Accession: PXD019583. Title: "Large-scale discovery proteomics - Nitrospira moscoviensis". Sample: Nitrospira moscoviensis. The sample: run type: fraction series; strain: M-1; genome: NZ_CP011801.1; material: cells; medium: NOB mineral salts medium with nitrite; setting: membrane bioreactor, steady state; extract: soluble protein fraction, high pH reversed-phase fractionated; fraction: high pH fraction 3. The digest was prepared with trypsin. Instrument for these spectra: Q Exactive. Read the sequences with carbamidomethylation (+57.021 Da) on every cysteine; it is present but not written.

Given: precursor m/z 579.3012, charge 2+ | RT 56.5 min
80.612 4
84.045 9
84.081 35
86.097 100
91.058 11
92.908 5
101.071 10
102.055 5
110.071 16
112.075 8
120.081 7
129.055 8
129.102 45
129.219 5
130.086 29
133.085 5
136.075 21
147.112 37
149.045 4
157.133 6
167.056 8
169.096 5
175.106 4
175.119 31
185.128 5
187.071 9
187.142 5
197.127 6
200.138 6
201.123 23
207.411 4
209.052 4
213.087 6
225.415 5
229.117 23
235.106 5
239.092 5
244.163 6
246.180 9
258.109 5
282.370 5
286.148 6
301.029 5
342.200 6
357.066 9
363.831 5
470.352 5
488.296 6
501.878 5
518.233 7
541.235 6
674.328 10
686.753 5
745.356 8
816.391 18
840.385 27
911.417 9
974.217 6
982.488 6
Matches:
- DLIAAGVPMDR: 99%
Modifications: none; Elemental formula: C49H84N14O16S; Error: -2.8 ppm; Explained intensity: 33%; Bonds covered: 6 of 10; Protein's organism: Nitrospira moscoviensis; Precursor neutral mass: 1156.588 Da; Order not shown by the fragments: D1-L2, G6-V7, P8-D10
Peak labels: 86.097 -> immonium L/I | 175.119 -> y1 | 201.123 -> a2 | 229.117 -> b2 | 342.200 -> b3 | 518.233 -> y4 | 674.328 -> y6 | 745.356 -> y7 | 816.391 -> y8